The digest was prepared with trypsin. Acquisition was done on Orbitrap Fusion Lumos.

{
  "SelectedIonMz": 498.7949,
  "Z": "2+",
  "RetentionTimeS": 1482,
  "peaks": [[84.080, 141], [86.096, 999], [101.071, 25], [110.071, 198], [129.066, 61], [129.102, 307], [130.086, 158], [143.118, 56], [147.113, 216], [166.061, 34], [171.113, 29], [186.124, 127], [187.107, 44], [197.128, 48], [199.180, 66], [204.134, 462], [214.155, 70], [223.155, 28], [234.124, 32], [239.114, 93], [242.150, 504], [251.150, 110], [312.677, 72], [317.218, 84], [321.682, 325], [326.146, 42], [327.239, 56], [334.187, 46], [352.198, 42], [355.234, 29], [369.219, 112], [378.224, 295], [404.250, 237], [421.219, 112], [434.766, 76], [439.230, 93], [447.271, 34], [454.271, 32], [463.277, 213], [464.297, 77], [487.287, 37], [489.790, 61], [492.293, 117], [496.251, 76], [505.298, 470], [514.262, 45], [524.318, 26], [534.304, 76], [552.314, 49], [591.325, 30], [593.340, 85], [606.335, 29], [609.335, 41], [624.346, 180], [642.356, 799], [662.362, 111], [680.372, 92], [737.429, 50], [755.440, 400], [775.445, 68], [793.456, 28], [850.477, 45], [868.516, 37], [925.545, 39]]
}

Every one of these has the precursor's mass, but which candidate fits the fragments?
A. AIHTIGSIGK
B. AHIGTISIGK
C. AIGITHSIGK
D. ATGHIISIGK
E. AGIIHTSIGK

Selected: E, AGIIHTSIGK.

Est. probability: 99%
Ion assignments:
ion	m/z
immonium K-NH3	84.080
immonium L/I	86.096
a2	101.071
immonium H	110.071
b2	129.066
y1-H2O	129.102
y1-NH3	130.086
int. GI-CO	143.118
y1	147.113
int. GI	171.113
y2-H2O	186.124
y2-NH3	187.107
y2	204.134
a3	214.155
int. IH-CO	223.155
int. HT	239.114
b3	242.150
int. IH	251.150
y6-H2O 2+	312.677
y3	317.218
y6 2+	321.682
int. HTS	326.146
a4	327.239
int. IHT-H2O	334.187
int. IHT	352.198
b4	355.234
y7-H2O 2+	369.219
y7 2+	378.224
y4	404.250
y8 2+	434.766
int. IHTS	439.230
y9-H2O 2+	454.271
y9 2+	463.277
a5	464.297
y5-H2O	487.287
precursor-H2O 2+	489.790
b5	492.293
y5	505.298
b6	593.340
y6-H2O	624.346
y6	642.356
b7-H2O	662.362
b7	680.372
y7-H2O	737.429
y7	755.440
b8-H2O	775.445
b8	793.456
b9	850.477
y8	868.516
y9	925.545